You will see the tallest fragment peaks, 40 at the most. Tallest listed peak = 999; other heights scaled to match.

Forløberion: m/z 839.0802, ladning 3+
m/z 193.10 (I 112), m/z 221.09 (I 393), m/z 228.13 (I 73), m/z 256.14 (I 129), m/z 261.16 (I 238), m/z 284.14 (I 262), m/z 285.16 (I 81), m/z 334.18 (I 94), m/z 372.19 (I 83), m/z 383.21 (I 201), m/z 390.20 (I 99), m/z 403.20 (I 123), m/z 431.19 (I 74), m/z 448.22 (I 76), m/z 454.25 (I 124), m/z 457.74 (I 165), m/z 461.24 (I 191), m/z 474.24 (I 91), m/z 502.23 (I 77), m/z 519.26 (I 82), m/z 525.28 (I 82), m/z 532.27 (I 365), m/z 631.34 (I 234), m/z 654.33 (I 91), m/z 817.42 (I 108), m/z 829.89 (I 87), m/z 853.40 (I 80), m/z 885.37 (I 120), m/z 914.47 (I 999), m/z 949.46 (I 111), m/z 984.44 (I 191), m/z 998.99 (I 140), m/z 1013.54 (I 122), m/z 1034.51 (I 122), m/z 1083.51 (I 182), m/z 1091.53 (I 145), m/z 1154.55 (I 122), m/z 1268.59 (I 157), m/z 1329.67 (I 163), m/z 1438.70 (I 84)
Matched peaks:
193.10: a2
221.09: b2
228.13: int(LN)
256.14: int(PW-CO)
261.16: y2
284.14: int(PW)
285.16: int(GLN)
334.18: b3
372.19: y3-H2O
383.21: int(VPW)
390.20: y3
431.19: b4-NH3
448.22: b4
454.25: int(PWVA)
457.74: y8^2
461.24: y4
502.23: b5-NH3
519.26: b5
525.28: int(PWVAA)
532.27: y5
631.34: y6
654.33: int(PWVAAE)
817.42: y7
914.47: y8
949.46: y16^2
998.99: y17^2
1013.54: y9
1034.51: y18^2
1091.53: y19^2
1329.67: y12
Proposed peptide: YGLNAVC[Carbamidomethyl]TH[Carbamidomethyl]LGC[Carbamidomethyl]VVPWVAAENK (prob. 70%)
Neutral mass: 2514.219 Da

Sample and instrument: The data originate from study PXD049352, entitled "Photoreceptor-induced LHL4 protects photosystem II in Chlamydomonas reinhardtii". Organism of origin: Chlamydomonas reinhardtii. Digestion was done with trypsin. Spectra were acquired on Orbitrap Exploris 480.